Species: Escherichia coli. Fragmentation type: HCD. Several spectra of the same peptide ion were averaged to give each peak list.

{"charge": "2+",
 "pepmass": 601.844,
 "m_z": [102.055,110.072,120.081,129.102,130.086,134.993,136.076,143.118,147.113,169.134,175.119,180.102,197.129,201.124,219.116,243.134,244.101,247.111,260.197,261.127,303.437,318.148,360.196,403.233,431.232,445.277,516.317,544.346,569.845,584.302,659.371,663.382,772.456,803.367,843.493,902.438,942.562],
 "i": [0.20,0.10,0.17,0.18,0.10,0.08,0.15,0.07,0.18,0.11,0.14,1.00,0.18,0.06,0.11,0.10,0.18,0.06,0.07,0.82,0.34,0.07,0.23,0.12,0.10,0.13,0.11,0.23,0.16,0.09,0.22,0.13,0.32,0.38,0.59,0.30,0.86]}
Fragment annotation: y1 = 147.11, y2 = 260.20, y5 = 445.28, y6 = 544.35, y7 = 659.37, y8 = 772.46, y9 = 843.49, y10 = 942.56, b2 = 261.13, b3 = 360.20, b4 = 431.23, y1-H2O = 129.10, y1-NH3 = 130.09, b2-CH4SO = 197.13, a4 = 403.23, precursor-CH4SO^2 = 569.85, M[+15.9949]V-CO internal = 219.12, M[+15.9949]V internal = 247.11, M[+15.9949]VA internal = 318.15
Call: LM[+15.9949]VALDVGGAIK, high
Molecular formula: C53H95N13O16S; Theoretical neutral mass: 1201.6740 Da; Intensity explained: 56%; Source protein: Membrane-bound lytic murein transglycosylase A (mltA, P0A935); Residues: 312-323; Taxon: Escherichia coli